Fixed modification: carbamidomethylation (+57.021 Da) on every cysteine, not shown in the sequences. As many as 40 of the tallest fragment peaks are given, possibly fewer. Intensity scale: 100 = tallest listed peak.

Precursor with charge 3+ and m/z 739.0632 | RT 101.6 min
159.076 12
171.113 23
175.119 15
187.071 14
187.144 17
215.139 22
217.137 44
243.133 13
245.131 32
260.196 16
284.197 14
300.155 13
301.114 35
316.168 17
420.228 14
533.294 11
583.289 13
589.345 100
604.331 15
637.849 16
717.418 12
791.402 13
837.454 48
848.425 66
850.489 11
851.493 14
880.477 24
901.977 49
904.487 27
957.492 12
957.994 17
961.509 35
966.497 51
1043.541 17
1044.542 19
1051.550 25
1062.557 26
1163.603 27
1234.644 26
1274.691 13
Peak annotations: 260.196 (y2+ +LK); 420.228 (y3+ +C); 583.289 (y4+ +Y); 1274.691 (y10+); 637.849 (y10++); 837.454 (y14++); 901.977 (y15++ +E); 966.497 (y16++ +E); 1051.550 (y18++ +GI); 171.113 (b2+ +LG); 284.197 (b3+ +I); 957.492 (y16-H2O++); 300.155 (int. GIE); 957.994 (y16-H2O++ iso1)
Top hit: LGIEEGTQLPRPIVEYCLK
ID confidence: near certain
Elemental formula: C99H163N25O30S; Monoisotopic mass: 2214.1718 Da; Error: -1.8 ppm; Matched intensity: 33%; Bond coverage: 9 of 18; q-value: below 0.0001; Protein: Phosphoribosylaminoimidazole-succinocarboxamide synthase (purC, Q5LS81); Organism: Ruegeria pomeroyi
Likely co-fragmented peptide: MLATTLGSDPFIGR [z=2] - 175.119 (y1+); 245.131 (b2+); 316.168 (b3+); 589.345 (y5+); 791.402 (y7+); 848.425 (y8+); 961.509 (y9+); 1062.557 (y10+); 1163.603 (y11+); 1234.644 (y12+)

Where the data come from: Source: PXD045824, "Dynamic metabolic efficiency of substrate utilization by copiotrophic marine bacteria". Species in the dataset: Alteromonas macleodii and Ruegeria pomeroyi DSS-3. Experimental condition: strain: DSS-3; material: cells; medium: acetate. The digesting enzyme was trypsin. Measured on Orbitrap Fusion.